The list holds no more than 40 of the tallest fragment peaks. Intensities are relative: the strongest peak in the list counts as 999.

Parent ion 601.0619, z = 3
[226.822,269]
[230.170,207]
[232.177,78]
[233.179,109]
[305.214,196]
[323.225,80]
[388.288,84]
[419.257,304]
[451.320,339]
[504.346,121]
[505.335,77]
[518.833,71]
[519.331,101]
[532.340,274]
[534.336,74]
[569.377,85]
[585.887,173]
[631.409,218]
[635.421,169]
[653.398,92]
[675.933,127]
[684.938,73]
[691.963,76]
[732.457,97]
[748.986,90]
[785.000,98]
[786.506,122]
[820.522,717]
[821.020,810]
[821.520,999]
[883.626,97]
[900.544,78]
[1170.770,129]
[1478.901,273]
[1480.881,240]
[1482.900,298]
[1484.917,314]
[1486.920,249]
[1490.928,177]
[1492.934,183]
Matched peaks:
| m/z | ion |
|---|---|
| 305.214 | whole tag |
| 419.257 | b1 |
| 451.320 | y1 |
| 504.346 | a2 |
| 532.340 | b2 |
| 585.887 | y5²⁺ |
| 631.409 | b3 |
| 635.421 | y6²⁺ |
| 675.933 | b7²⁺ |
| 691.963 | y7²⁺ |
| 732.457 | b4 |
| 883.626 | y2 |
| 900.544 | b6-H2O |
| 1170.770 | y5 |
Suggested sequence: (tmtpro)-NIVTSVK(tmtpro)K(tmtpro)
Certainty: very strong
Precursor error: -0.9 ppm | Bonds covered: 6 of 7 | Source protein: Methyl-accepting chemotaxis protein (mcp, Q6MNZ1) | Organism: Bdellovibrio bacteriovorus | Measured neutral mass: 1800.164 Da | Order not shown by the fragments: S5-V6

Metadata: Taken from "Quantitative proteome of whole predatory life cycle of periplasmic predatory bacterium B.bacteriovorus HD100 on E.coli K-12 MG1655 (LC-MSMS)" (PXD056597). Sample organism: Bdellovibrio bacteriovorus HD100. Sample conditions: strain: HD100 and K-12 MG1655; material: cell pellet; genotype: wild type; medium: Ca/HEPES buffer. Digestion: trypsin. The mass spectrometer used for acquisition was Orbitrap Fusion Lumos.